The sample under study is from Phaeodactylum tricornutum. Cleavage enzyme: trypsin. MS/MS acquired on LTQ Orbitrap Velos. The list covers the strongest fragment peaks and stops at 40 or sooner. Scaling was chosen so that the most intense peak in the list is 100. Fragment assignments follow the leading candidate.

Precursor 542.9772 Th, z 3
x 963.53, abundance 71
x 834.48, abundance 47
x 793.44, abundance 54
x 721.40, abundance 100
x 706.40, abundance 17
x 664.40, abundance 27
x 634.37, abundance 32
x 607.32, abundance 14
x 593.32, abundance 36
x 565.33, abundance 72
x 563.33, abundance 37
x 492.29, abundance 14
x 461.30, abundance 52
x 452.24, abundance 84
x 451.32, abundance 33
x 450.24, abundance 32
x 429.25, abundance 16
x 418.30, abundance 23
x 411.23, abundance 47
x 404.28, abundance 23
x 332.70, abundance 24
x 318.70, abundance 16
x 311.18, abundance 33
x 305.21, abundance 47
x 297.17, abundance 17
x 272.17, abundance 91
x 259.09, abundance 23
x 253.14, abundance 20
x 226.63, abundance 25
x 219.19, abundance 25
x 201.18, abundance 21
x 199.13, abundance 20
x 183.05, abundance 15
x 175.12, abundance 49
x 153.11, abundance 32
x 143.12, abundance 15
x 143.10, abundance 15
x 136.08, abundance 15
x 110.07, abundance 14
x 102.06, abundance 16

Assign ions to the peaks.
y1 at 175.12, y3 at 450.24, y4 at 563.33, y5 at 634.37, y6 at 721.40, y7 at 834.48, y8 at 963.53, b1 at 452.24, b2 at 565.33, b3 at 664.40, b4 at 793.44, imm E at 102.06, intact tag at 305.21

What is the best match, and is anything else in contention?
1. (itraq8)-M(ox)LVELSALFQR, very strong, 99%

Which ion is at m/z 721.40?
m/z 721.40 = y6; the last 6 residues (SALFQR), charge 1+.

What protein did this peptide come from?
Uncharacterized protein (PHATRDRAFT_48519, B7G7J3), residues 693 to 703.

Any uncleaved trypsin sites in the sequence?
Count: 0.

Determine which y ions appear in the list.
y1, y3, y4, y5, y6, y7 and y8.